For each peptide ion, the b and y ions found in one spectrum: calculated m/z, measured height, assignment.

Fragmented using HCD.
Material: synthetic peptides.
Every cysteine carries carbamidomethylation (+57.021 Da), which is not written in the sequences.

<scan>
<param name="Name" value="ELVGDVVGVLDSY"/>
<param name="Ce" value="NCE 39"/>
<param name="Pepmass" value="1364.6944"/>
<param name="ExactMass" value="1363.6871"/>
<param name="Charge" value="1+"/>
<mass>182.081 243.134 269.113 342.202 384.140 399.224 497.224 514.251 613.319 712.388 769.409</mass>
<y>127 999 187 401 24 271 11 358 101 10 26</y>
<assignment>"y1" "b2" "y2" "b3" "y3" "b4" "y4" "b5" "b6" "b7" "b8"</assignment>
</scan>

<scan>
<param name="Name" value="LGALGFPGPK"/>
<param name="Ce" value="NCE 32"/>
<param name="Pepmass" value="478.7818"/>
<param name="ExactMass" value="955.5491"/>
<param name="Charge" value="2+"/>
<mass>147.113 171.113 242.150 244.166 301.187 358.211 398.240 412.255 545.308 602.330 715.414 786.451 843.472</mass>
<y>37 669 608 124 61 46 999 12 118 973 498 423 813</y>
<assignment>"y1" "b2" "b3" "y2" "y3" "y7++" "y4" "b5" "y5" "y6" "y7" "y8" "y9"</assignment>
</scan>

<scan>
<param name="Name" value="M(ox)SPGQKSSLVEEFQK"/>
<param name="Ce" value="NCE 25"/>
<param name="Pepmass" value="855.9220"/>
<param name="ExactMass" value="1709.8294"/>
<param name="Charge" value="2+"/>
<mass>147.113 235.075 275.171 389.149 422.240 517.208 551.282 580.784 645.302 645.306 680.325 718.840 732.334 738.888 779.393 782.404 782.869 892.477 932.451 979.509 1031.519 1066.542 1160.562 1194.636 1289.604 1436.673 1476.769 1564.731</mass>
<y>53 67 73 16 86 36 90 23 91 91 103 41 24 999 61 59 48 19 30 46 47 164 42 70 71 47 93 18</y>
<assignment>"y1" "b2" "y2" "b4" "y3" "b5" "y4" "b11++" "b6" "b12++" "y5" "b13++" "b7" "y13++" "y6" "y14++" "b14++" "y7" "b9" "y8" "b10" "y9" "b11" "y10" "b12" "b13" "y13" "b14"</assignment>
</scan>

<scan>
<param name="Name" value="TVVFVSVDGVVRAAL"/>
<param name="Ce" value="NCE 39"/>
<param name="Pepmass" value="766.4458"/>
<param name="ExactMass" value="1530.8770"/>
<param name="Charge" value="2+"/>
<mass>132.102 201.123 203.139 300.192 430.277 447.260 529.346 685.436 800.462 899.531 986.563 1085.631 1232.700 1331.768</mass>
<y>220 999 63 453 86 81 89 707 230 73 474 273 201 57</y>
<assignment>"y1" "b2" "y2" "b3" "y4" "b4" "y5" "y7" "y8" "y9" "y10" "y11" "y12" "y13"</assignment>
</scan>

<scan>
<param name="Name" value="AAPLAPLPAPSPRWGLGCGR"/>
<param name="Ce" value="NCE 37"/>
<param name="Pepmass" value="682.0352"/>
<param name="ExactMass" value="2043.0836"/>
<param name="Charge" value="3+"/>
<mass>143.081 175.119 225.100 240.134 353.218 424.255 562.277 621.812 657.330 705.857 762.399 810.925 846.444 902.986 951.512</mass>
<y>29 100 37 132 120 28 24 93 27 457 103 999 322 65 56</y>
<assignment>"b2" "y1" "y4++" "b3" "b4" "b5" "y5" "y11++" "y12++" "y13++" "y14++" "y15++" "y16++" "y17++" "y18++"</assignment>
</scan>

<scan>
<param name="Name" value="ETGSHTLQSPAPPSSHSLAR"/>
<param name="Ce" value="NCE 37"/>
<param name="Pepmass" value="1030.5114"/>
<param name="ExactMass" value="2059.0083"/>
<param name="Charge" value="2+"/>
<mass>512.210 613.258 726.342 951.501 1022.538 1119.591 1206.623 1334.681 1447.765</mass>
<y>193 143 184 691 293 999 749 215 313</y>
<assignment>"b5" "b6" "b7" "y9" "y10" "y11" "y12" "y13" "y14"</assignment>
</scan>

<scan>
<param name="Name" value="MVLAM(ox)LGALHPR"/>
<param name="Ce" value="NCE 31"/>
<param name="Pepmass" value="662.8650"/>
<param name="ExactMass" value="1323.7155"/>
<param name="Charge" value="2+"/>
<mass>175.119 231.116 272.172 344.200 409.231 415.237 455.750 491.269 522.315 547.811 562.273 593.352 597.345 650.373 763.457 803.415 910.493 981.530 1053.558 1094.614</mass>
<y>263 706 620 331 278 154 116 219 100 359 129 158 38 999 588 38 406 410 118 292</y>
<assignment>"y1" "b2" "y2" "b3" "y3" "b4" "y8++" "y9++" "y4" "y10++" "b5" "y5" "y11++" "y6" "y7" "b8" "y8" "y9" "b10" "y10"</assignment>
</scan>

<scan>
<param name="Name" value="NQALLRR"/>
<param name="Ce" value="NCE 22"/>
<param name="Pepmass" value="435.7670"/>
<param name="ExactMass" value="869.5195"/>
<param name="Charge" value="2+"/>
<mass>175.119 243.109 314.146 314.716 331.220 378.746 444.304 557.388 628.425 696.415</mass>
<y>999 632 318 77 92 309 113 269 522 876</y>
<assignment>"y1" "b2" "b3" "y5++" "y2" "y6++" "y3" "y4" "y5" "b6"</assignment>
</scan>

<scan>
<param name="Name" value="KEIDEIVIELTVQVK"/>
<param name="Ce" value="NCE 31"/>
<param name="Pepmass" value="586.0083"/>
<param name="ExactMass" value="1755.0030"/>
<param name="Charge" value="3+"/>
<mass>147.113 246.181 371.229 374.240 465.287 473.308 574.356 615.298 687.440 728.383 816.483 827.451 929.567 940.535 1069.578</mass>
<y>344 98 68 192 77 198 661 325 548 759 833 999 415 274 293</y>
<assignment>"y1" "y2" "b3" "y3" "y8++" "y4" "y5" "b5" "y6" "b6" "y7" "b7" "y8" "b8" "b9"</assignment>
</scan>

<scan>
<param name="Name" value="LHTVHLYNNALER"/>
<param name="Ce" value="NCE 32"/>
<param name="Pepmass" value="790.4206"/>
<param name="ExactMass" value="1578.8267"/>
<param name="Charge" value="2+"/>
<mass>175.119 251.150 304.162 352.198 417.246 432.740 451.266 488.283 546.783 565.291 582.301 588.325 602.326 614.825 665.349 701.409 716.369 733.879 864.473 879.432 992.516 1092.558 1129.575 1163.596 1228.643 1276.680 1329.691 1405.722 1466.750</mass>
<y>154 874 30 431 26 7 118 40 20 301 24 127 54 37 186 89 155 269 24 630 631 12 999 29 430 12 535 22 8</y>
<assignment>"y1" "b2" "y2" "b3" "y3" "b7++" "b4" "y4" "b9++" "y9++" "b10++" "b5" "y5" "y10++" "y11++" "b6" "y6" "y12++" "b7" "y7" "y8" "b9" "y9" "b10" "y10" "b11" "y11" "b12" "y12"</assignment>
</scan>

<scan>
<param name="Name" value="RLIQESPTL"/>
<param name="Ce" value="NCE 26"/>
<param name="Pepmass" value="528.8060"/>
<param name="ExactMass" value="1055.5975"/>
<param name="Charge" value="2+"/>
<mass>132.102 233.150 256.171 270.192 320.692 330.202 364.208 383.277 412.735 417.234 463.259 511.335 546.277 640.378 674.336 727.410 925.510</mass>
<y>124 56 9 13 17 436 68 81 19 74 100 90 7 258 17 999 288</y>
<assignment>"y1" "y2" "b4++" "b2" "b5++" "y3" "b6++" "b3" "b7++" "y4" "b8++" "b4" "y5" "b5" "y6" "b6" "b8"</assignment>
</scan>

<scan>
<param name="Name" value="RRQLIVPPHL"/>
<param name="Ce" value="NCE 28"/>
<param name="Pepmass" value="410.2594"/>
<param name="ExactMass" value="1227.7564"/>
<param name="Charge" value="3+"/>
<mass>132.102 157.108 221.138 232.137 269.161 277.680 313.210 334.222 366.214 383.756 432.282 463.266 480.809 549.338 562.335 667.436 766.505</mass>
<y>35 3 9 2 53 10 3 65 14 999 164 52 360 78 12 4 14</y>
<assignment>"y1" "b2++" "b3++" "y4++" "y2" "b4++" "b2" "b5++" "y3" "b6++" "b7++" "y4" "b8++" "b9++" "y5" "b5" "b6"</assignment>
</scan>

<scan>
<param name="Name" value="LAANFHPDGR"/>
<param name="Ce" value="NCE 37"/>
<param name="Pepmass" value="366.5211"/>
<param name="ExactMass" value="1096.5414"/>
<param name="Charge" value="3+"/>
<mass>175.119 185.128 222.614 232.140 256.166 291.143 347.167 364.677 376.198 421.699 444.220 457.217 492.736 517.277 581.279 728.347 842.390 913.427</mass>
<y>71 54 21 999 3 76 82 9 16 6 614 6 1 8 118 43 16 2</y>
<assignment>"y1" "b2" "y4++" "y2" "b3" "y5++" "y3" "y6++" "b7++" "y7++" "y4" "y8++" "y9++" "b5" "y5" "y6" "y7" "y8"</assignment>
</scan>